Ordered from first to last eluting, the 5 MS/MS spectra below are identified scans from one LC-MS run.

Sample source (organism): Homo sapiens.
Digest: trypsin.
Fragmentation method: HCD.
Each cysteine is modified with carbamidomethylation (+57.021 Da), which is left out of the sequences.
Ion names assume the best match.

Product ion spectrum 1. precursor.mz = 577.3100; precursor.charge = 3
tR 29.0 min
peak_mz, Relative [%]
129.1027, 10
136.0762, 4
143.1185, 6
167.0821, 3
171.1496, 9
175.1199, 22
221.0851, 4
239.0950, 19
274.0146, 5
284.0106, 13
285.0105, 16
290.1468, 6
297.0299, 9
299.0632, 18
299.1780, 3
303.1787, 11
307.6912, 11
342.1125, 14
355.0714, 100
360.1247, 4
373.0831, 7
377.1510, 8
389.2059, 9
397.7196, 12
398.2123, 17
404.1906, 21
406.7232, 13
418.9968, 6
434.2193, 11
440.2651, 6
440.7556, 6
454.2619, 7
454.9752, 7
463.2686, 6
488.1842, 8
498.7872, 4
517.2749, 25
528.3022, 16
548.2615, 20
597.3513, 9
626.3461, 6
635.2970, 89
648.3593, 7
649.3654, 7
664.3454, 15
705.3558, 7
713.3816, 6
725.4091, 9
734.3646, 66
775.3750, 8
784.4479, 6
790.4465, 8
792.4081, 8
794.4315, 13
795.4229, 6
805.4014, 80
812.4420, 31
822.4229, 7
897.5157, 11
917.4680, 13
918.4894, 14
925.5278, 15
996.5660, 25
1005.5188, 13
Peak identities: 175.1199 [y1]; 303.1787 [y3]; 434.2193 [y4]; 548.2615 [y5]; 635.2970 [y6]; 734.3646 [y7]; 805.4014 [y8]; 918.4894 [y9]; 1005.5188 [y10]; 597.3513 [b5]; 299.1780 [b5^2]; 725.4091 [b6]; 812.4420 [b7]; 406.7232 [b7^2]; 925.5278 [b8]; 463.2686 [b8^2]; 996.5660 [b9]; 498.7872 [b9^2]; 794.4315 [b7-H2O]; 795.4229 [b7-NH3]; 397.7196 [b7-H2O^2]; 398.2123 [b7-NH3^2]; 454.2619 [b8-H2O^2]; 171.1496 [a2]; 784.4479 [a7]
Top candidate: VVRNQQSLAVSNMGAR [very strong, 99%]
From protein: Tyrosine-protein phosphatase non-receptor type 9 (PTPN9, P43378)

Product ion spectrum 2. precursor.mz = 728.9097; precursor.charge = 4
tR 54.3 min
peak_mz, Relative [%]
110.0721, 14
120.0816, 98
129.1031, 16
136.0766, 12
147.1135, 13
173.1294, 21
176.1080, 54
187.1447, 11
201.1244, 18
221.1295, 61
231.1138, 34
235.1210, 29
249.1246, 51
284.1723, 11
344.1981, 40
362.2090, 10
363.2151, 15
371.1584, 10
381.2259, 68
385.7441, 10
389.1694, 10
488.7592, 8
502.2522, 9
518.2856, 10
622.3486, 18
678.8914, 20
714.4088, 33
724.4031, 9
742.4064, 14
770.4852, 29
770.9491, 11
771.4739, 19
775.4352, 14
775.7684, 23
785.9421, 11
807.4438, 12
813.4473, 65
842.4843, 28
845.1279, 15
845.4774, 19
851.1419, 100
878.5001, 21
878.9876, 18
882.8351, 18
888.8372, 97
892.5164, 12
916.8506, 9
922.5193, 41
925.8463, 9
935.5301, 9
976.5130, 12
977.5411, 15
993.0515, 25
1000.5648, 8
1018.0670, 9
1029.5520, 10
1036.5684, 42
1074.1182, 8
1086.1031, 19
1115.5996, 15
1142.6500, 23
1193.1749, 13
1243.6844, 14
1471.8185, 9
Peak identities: 147.1135 [y1]; 284.1723 [y2]; 381.2259 [y3]; 518.2856 [y4]; 1243.6844 [y10]; 622.3486 [y10^2]; 678.8914 [y11^2]; 714.4088 [y12^2]; 770.9491 [y13^2]; 878.5001 [y16^2]; 977.5411 [y18^2]; 742.4064 [y20^3]; 775.4352 [y21^3]; 813.4473 [y22^3]; 851.1419 [y23^3]; 888.8372 [y24^3]; 922.5193 [y25^3]; 249.1246 [b2]; 362.2090 [b3]; 129.1031 [y1-H2O]; 363.2151 [y3-H2O]; 231.1138 [b2-H2O]; 344.1981 [b3-H2O]; 221.1295 [a2]; 724.4031 [p-H2O^4]; 173.1294 [internal-SI-CO]; 201.1244 [internal-SI]; 235.1210 [internal-HP]; 371.1584 [internal-DPTG]; 110.0721 [imm(H)]; 120.0816 [imm(F)]; 775.7684 [y21^3 iso1]
Top candidate: FTILNVRDPTGASIALFTARLHHPHK [very strong, 99%]
From protein: Tyrosine-protein phosphatase non-receptor type 9 (PTPN9, P43378)

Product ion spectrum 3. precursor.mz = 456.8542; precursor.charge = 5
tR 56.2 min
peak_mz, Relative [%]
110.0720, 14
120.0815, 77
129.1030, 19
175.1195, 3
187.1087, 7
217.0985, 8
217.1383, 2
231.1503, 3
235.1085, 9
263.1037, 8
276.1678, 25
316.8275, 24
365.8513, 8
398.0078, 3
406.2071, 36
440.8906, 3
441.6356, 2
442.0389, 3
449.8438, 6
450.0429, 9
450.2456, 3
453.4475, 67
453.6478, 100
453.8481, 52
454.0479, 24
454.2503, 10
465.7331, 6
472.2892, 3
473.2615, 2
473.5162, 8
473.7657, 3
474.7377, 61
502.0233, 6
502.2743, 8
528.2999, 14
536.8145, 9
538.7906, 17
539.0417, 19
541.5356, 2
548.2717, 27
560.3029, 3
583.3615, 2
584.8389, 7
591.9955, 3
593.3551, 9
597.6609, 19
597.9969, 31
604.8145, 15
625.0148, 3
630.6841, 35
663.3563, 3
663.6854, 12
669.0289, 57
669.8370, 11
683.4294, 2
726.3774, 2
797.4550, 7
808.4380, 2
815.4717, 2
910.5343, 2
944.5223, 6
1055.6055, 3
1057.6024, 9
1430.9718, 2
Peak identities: 175.1195 [y1]; 406.2071 [y6^2]; 474.7377 [y7^2]; 316.8275 [y7^3]; 548.2717 [y8^2]; 365.8513 [y8^3]; 604.8145 [y9^2]; 597.6609 [y14^3]; 630.6841 [y15^3]; 472.2892 [b8^2]; 536.8145 [b9^2]; 593.3551 [b10^2]; 669.0289 [b16^3]; 465.7331 [y7-H2O^2]; 528.2999 [b9-NH3^2]; 584.8389 [b10-NH3^2]; 453.4475 [p-NH3^5]; 235.1085 [internal-FD-CO]; 263.1037 [internal-FD]; 110.0720 [imm(H)]; 120.0815 [imm(F)]; 453.6478 [p-NH3^5 iso1]; 453.8481 [p-NH3^5 iso2]; 454.0479 [p-NH3^5 iso3]; 597.9969 [y14^3 iso1]
Top candidate: KFDVLRAIELFHSYRETR [very strong, 99%]
From protein: Tyrosine-protein phosphatase non-receptor type 9 (PTPN9, P43378)

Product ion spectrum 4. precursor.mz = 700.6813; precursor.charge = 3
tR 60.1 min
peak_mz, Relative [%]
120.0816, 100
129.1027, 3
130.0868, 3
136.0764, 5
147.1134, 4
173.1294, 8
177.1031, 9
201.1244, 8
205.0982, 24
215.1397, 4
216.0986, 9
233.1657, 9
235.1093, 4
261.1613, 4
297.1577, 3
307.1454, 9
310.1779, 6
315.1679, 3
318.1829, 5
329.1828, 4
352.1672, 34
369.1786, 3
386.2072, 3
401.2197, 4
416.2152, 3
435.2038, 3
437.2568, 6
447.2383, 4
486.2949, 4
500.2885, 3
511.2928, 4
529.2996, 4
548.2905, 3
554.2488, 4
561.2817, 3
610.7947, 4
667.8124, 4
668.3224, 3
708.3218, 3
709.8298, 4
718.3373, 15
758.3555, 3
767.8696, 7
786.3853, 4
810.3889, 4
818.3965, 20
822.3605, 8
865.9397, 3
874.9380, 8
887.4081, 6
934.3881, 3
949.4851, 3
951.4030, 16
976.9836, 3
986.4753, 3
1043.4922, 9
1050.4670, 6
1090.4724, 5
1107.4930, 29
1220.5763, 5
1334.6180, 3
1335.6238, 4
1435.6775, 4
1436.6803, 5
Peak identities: 147.1134 [y1]; 310.1779 [y2]; 447.2383 [y3]; 561.2817 [y4]; 708.3218 [y5]; 822.3605 [y6]; 951.4030 [y7]; 1050.4670 [y8]; 1107.4930 [y9]; 554.2488 [y9^2]; 1220.5763 [y10]; 610.7947 [y10^2]; 1334.6180 [y11]; 667.8124 [y11^2]; 1435.6775 [y12]; 718.3373 [y12^2]; 767.8696 [y13^2]; 818.3965 [y14^2]; 874.9380 [y15^2]; 976.9836 [y17^2]; 205.0982 [b2]; 352.1672 [b3]; 129.1027 [y1-H2O]; 130.0868 [y1-NH3]; 758.3555 [y6-CH4SO]; 887.4081 [y7-CH4SO]; 986.4753 [y8-CH4SO]; 1043.4922 [y9-CH4SO]; 1090.4724 [y9-NH3]; 709.8298 [y12-NH3^2]; 865.9397 [y15-H2O^2]; 548.2905 [b5-H2O]; 177.1031 [a2]; 173.1294 [internal-TV-CO]; 201.1244 [internal-TV]; 215.1397 [internal-LT]; 216.0986 [internal-TN]; 233.1657 [internal-FL-CO]; 261.1613 [internal-FL]; 297.1577 [internal-VTN-H2O]; 315.1679 [internal-VTN]; 318.1829 [internal-GFL]; 329.1828 [internal-TNL]; 386.2072 [internal-TNLG]; 416.2152 [internal-TVTN]; 120.0816 [imm(F)]; 136.0764 [imm(Y)]; 1335.6238 [y11 iso1]; 1436.6803 [y12 iso1]
Top candidate: FGFLTVTNLGVENM[+15.9949]NHYK [very strong, 99%]
From protein: Tyrosine-protein phosphatase non-receptor type 9 (PTPN9, P43378)

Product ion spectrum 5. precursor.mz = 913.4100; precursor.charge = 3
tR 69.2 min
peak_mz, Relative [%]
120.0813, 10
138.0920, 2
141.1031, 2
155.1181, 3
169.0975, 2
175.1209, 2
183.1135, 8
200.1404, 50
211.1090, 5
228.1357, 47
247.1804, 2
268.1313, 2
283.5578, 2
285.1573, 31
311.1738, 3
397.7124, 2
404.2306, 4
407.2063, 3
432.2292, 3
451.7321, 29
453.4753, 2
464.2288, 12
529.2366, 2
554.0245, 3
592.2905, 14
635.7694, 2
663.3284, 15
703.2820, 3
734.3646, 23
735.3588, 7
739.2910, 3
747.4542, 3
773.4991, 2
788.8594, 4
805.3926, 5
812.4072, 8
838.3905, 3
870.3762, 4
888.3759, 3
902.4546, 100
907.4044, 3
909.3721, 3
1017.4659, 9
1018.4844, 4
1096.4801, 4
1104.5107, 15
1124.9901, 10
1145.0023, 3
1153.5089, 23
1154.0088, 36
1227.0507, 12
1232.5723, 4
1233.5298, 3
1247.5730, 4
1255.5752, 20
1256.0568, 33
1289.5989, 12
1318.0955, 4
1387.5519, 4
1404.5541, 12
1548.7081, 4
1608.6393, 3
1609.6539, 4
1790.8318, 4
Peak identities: 175.1209 [y1]; 407.2063 [y3]; 464.2288 [y4]; 592.2905 [y5]; 663.3284 [y6]; 734.3646 [y7]; 805.3926 [y8]; 902.4546 [y9]; 451.7321 [y9^2]; 1104.5107 [y11]; 1232.5723 [y13]; 1289.5989 [y14]; 838.3905 [y17^2]; 1096.4801 [y22^2]; 1124.9901 [y23^2]; 1153.5089 [y24^2]; 1227.0507 [y25^2]; 228.1357 [b2]; 285.1573 [b3]; 432.2292 [b4]; 1145.0023 [y24-NH3^2]; 211.1090 [b2-NH3]; 268.1313 [b3-NH3]; 529.2366 [b6-NH3]; 909.3721 [b19-H2O^2]; 200.1404 [a2]; 404.2306 [a4]; 907.4044 [p-NH3^3]; 141.1031 [internal-PA-CO]; 169.0975 [internal-PA]; 311.1738 [internal-PAAA]; 120.0813 [imm(F)]; 1154.0088 [y24^2 iso1]
Top candidate: NLGFGGGSEENKEEGGASDPAAAQGMTR isolated at M+1 [strong, 85%]
From protein: Complexin-4 (CPLX4, Q7Z7G2)